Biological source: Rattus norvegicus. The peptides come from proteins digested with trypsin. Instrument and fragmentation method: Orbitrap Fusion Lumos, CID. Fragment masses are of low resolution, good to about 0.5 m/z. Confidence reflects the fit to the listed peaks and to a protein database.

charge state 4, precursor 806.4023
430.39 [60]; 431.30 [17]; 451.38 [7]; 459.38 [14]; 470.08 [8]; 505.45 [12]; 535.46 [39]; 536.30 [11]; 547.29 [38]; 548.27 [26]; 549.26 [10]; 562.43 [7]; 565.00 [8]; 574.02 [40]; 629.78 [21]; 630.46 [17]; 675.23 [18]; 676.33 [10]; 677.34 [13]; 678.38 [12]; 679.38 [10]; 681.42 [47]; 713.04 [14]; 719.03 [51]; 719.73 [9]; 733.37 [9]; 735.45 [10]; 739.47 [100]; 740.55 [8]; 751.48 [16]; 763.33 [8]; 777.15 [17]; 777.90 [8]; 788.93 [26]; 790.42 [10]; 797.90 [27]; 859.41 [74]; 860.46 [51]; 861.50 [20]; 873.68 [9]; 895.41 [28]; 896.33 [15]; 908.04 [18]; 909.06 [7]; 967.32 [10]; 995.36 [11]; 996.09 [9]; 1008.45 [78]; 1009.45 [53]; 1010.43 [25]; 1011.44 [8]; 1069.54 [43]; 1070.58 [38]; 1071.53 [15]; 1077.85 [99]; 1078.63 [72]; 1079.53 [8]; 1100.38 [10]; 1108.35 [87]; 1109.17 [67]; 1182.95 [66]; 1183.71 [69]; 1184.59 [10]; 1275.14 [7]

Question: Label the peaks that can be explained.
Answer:
ion	m/z
y7++	430.39
y9++	535.46
y4	547.29
y5	675.23
y5 13C	676.33
b4	735.45
b11++	739.47
y10++	751.48
y7	859.41
y7 13C	860.46
y12++	873.68
b5	895.41
b5 13C	896.33
y15++	995.36
b6	1008.45
b6 13C	1009.45
y9	1069.54
b14++	1077.85
y17++	1108.35
b16++	1182.95

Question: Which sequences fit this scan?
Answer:
- (+304.21)-EDEGC(+57.02)LPEGGEDEK(+304.21)PLPSQPFQR	0.99

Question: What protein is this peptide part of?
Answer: Potassium voltage-gated channel subfamily A member 6 (Kcna6, P17659), residues 136 to 158.

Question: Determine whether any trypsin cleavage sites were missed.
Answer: No, none.

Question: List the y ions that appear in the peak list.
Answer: y4, y5, y7, y9, y10, y12, y15 and y17.